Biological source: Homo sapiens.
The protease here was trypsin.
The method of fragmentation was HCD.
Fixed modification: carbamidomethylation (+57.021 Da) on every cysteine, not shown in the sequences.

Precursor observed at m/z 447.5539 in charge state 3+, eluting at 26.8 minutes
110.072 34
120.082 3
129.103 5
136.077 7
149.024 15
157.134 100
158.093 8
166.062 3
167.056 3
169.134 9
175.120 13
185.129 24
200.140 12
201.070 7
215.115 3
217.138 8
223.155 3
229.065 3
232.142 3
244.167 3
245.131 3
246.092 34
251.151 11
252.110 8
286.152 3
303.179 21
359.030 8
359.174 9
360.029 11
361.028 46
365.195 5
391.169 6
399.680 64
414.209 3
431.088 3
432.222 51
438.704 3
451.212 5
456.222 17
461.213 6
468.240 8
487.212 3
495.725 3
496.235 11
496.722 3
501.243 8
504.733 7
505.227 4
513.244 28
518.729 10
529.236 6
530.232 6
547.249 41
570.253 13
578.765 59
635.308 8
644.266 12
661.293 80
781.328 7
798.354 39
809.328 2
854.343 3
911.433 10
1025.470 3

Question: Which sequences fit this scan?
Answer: {"ALMNLHNN(+0.98)EAGR": "99%"}

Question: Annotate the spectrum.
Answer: {"imm(H)": 110.072, "a2": 157.134, "y1-NH3": 158.093, "y1": 175.120, "b2": 185.129, "y2-NH3": 215.115, "LM-CO internal": 217.138, "LH-CO internal": 223.155, "y2": 232.142, "LM internal": 245.131, "MN internal": 246.092, "LH internal": 251.151, "HN internal": 252.110, "y3-NH3": 286.152, "y3": 303.179, "LMN internal": 359.174, "NLH internal": 365.195, "y7-NH3^2": 391.169, "y7^2": 399.680, "y4-H2O": 414.209, "y4": 432.222, "y8^2": 456.222, "MNLH internal": 496.235, "y9-NH3^2": 504.733, "y9^2": 513.244, "y5-H2O": 529.236, "y5": 547.249, "y10-NH3^2": 570.253, "y10^2": 578.765, "y11^2": 635.308, "y6-NH3": 644.266, "y6": 661.293, "y7-NH3": 781.328, "y7": 798.354, "y8": 911.433}

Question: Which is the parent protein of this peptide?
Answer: Protein Wnt-4 (WNT4, P56705), residues 184 to 195.

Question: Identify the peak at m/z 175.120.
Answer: Assignment for m/z 175.120: y1, i.e. the last residue (R), charge 1+.